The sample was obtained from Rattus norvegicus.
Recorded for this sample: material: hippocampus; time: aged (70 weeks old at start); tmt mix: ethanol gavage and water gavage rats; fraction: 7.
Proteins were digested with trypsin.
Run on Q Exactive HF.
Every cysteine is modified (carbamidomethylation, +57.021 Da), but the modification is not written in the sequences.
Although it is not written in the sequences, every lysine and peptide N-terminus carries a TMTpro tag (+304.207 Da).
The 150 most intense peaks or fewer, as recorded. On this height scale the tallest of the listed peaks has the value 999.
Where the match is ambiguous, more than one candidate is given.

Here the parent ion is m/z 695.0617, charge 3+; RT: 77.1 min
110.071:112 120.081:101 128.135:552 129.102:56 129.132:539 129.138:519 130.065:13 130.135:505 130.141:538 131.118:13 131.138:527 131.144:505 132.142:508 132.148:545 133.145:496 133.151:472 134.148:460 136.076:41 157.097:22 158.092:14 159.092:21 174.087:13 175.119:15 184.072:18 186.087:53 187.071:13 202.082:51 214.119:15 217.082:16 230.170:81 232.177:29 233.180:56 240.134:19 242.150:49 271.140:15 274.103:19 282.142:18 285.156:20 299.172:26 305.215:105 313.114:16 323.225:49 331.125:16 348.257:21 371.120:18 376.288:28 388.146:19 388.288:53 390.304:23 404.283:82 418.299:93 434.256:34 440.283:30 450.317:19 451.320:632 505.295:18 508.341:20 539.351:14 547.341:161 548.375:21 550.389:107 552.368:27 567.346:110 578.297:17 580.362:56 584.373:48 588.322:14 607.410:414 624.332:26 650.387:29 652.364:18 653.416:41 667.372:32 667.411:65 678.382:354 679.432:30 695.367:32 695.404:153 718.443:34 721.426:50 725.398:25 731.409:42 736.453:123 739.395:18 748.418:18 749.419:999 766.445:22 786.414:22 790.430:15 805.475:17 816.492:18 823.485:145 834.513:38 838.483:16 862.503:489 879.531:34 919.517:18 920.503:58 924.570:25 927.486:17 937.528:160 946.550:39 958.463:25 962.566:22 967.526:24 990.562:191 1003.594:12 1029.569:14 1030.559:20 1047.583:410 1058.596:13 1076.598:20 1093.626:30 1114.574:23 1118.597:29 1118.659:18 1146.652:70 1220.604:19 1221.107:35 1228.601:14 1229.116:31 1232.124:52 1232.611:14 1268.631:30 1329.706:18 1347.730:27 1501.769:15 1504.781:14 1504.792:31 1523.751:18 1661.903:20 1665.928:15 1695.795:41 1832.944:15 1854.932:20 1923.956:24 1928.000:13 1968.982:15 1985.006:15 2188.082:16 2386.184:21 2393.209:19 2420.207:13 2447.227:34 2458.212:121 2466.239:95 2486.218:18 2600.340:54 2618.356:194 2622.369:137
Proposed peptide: LEMALQGVNSEGVK (99%)
Modified residues: only the fixed ones
Molecular formula: C78[13C]14H157N19[15N]4O28S
Precursor mass error: -0.4 ppm
Explained intensity: 79%
Bonds covered: 13 of 13
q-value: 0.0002
Protein match: 1-aminocyclopropane-1-carboxylate synthase-like (Accs, F1LXH1)
Position in protein: 917-930
Observed mass: 2082.163 Da
Ions assigned: 128.135 -> reporter ion, 129.102 -> int GV-CO, 129.132 -> reporter ion, 129.138 -> reporter ion, 130.135 -> reporter ion, 130.141 -> reporter ion, 131.138 -> reporter ion, 131.144 -> reporter ion, 132.142 -> reporter ion, 132.148 -> reporter ion, 133.145 -> reporter ion, 133.151 -> reporter ion, 134.148 -> reporter ion, 157.097 -> int GV, 158.092 -> int QG-CO, 174.087 -> int NS-CO, 184.072 -> int NS-H2O, 186.087 -> int QG, 187.071 -> int EG, 202.082 -> int NS, 214.119 -> int VN, 217.082 -> int SE, 242.150 -> int LQ, 271.140 -> int GVN, 274.103 -> int SEG, 285.156 -> int QGV, 299.172 -> int LQG, 305.215 -> intact tag, 313.114 -> int NSE-H2O, 331.125 -> int NSE, 388.146 -> int NSEG, 390.304 -> a1, 418.299 -> b1, 451.320 -> y1, 547.341 -> b2, 550.389 -> y2, 607.410 -> y3, 650.387 -> a3, 678.382 -> b3, 718.443 -> y4-H2O, 721.426 -> a4, 731.409 -> b4-H2O, 736.453 -> y4, 749.419 -> b4, 805.475 -> y5-H2O, 823.485 -> y5, 834.513 -> a5, 862.503 -> b5, 919.517 -> y6-H2O, 920.503 -> y6-NH3, 937.528 -> y6, 962.566 -> a6, 990.562 -> b6, 1029.569 -> b7-H2O, 1030.559 -> b7-NH3, 1047.583 -> b7, 1076.598 -> y8-NH3, 1093.626 -> y8, 1118.659 -> a8, 1146.652 -> b8, 1329.706 -> b10-H2O, 1347.730 -> b10